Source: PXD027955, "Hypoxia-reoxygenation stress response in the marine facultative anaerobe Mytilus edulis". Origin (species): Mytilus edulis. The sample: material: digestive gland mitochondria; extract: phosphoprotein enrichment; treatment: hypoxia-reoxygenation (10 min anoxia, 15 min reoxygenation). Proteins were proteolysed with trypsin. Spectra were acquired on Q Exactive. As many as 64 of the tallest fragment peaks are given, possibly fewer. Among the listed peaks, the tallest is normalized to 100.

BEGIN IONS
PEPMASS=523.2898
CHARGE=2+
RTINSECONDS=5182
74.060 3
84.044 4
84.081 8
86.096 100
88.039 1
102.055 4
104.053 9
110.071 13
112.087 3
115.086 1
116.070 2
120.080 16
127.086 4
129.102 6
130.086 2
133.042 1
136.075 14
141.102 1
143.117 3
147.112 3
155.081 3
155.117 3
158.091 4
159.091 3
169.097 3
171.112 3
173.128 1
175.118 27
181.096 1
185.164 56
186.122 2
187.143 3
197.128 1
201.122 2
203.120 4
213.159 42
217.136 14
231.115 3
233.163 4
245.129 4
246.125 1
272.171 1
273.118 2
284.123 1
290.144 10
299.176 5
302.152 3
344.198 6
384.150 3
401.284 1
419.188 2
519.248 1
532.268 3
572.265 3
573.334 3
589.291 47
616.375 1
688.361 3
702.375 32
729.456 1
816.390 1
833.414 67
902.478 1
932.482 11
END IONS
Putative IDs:
1) IVMLGLEDR (prob. 0.99)
Explained intensity: 79%
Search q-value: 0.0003
Protein: GDAP1 (MEDL_21237, A0A8S3RJJ6)
Order taken from the database: none
Peak identities: y(1) +R 175.118; y(2) +D 290.144; y(3) +E 419.188; y(4) +L 532.268; y(5) +G 589.291; y(6) +L 702.375; y(7) +M 833.414; y(8) +V 932.482; b(2) +IV 213.159; b(3) +M 344.198; y(1)-17 158.091; y(2)-17 273.118; y(5)-17 572.265; y(7)-17 816.390; a(2) 185.164; int. LG-28 143.117; int. LG 171.112; int. VM-28 203.120; int. ML-28 217.136; int. VM 231.115; int. ML 245.129; int. MLG 302.152; immonium E-18 84.044; immonium L/I 86.096; immonium D 88.039; immonium E 102.055; immonium M 104.053; immonium R-17 112.087